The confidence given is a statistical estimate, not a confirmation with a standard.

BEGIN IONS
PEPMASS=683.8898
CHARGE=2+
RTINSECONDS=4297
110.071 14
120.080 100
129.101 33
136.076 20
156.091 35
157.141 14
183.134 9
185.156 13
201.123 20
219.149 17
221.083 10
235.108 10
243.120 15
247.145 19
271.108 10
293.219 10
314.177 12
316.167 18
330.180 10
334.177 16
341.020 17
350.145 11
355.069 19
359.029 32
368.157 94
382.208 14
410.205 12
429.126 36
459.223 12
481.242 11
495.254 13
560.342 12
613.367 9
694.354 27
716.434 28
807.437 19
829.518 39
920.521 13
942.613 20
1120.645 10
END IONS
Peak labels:
* 368.157 = y3 +PDH
* 481.242 = y4 +I
* 694.354 = y7 +GGV
* 807.437 = y8 +L
* 920.521 = y9 +L
* 1120.645 = y11 +SI
* 247.145 = b2 +VF
* 334.177 = b3 +S
* 560.342 = b5 +IL
* 350.145 = y3-H2O
* 316.167 = b3-H2O
* 219.149 = a2
* 201.123 = int. SI
* 235.108 = int. FS
* 110.071 = imm H
* 120.080 = imm F
Putative peptide: VFSILLGGVIPDH
Probability correct: 0.99
Close rivals: -
PTMs: none
Theoretical neutral mass: 1365.7656 Da
Precursor mass error: -0.4 ppm
Share of listed intensity explained: 48%
Backbone bonds with an ion: 7 of 12
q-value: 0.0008

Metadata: The peptides come from proteins digested with trypsin.